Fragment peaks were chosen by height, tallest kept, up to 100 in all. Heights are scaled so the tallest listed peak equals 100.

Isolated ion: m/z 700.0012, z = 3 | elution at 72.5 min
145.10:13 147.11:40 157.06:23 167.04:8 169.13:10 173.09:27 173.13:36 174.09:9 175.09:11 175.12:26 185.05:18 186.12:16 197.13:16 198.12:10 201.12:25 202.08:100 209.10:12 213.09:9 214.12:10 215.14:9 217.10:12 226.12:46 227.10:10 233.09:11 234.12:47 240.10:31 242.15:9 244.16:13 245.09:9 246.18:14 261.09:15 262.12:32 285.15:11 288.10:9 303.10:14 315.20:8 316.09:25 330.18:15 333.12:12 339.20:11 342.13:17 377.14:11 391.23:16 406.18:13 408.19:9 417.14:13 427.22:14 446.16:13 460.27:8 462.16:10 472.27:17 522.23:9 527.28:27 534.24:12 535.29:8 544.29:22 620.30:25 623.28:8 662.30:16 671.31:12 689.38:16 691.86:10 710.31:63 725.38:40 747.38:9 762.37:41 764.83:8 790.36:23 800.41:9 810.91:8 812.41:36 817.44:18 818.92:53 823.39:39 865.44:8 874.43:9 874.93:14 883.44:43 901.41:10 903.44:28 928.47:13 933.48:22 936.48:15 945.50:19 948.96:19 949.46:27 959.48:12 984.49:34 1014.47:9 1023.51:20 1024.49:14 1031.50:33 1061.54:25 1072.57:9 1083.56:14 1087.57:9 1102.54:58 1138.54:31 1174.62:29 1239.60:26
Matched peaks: 175.12 -> y1; 406.18 -> y3; 534.24 -> y4; 662.30 -> y5; 790.36 -> y6; 903.44 -> y7; 1031.50 -> y8; 1102.54 -> y9; 1239.60 -> y10; 620.30 -> y10²⁺; 762.37 -> y13²⁺; 818.92 -> y14²⁺; 883.44 -> y15²⁺; 948.96 -> y16²⁺; 202.08 -> b2; 333.12 -> b3; 462.16 -> b4; 1014.47 -> y8-NH3; 874.43 -> y15-H2O²⁺; 874.93 -> y15-NH3²⁺; 185.05 -> b2-NH3; 316.09 -> b3-NH3; 174.09 -> a2; 285.15 -> int. LGN; 949.46 -> y16²⁺ iso1
Candidates, best first:
  SNMELGNLHAQLQQQAC[Carbamidomethyl]R - 99%
PTMs: carbamidomethylation on C17 | Chemical formula: C84H140N30O29S2 | Monoisotopic mass: 2096.9844 Da | Precursor mass error: -1.2 ppm | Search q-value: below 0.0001 | Organism: Sparus aurata | Measured neutral mass: 2096.982 Da | Stretches of unproven order: S1-N2, G6-L8, A16-C17

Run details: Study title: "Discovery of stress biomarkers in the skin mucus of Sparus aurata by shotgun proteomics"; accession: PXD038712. The sample derives from Sparus aurata. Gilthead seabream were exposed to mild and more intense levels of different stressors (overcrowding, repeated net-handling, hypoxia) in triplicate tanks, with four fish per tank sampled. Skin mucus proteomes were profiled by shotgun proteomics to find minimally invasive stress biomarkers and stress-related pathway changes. Recorded for this sample: material: skin mucus; treatment: hypoxia. The digest was prepared with trypsin. Mass spectrometer used: Q Exactive.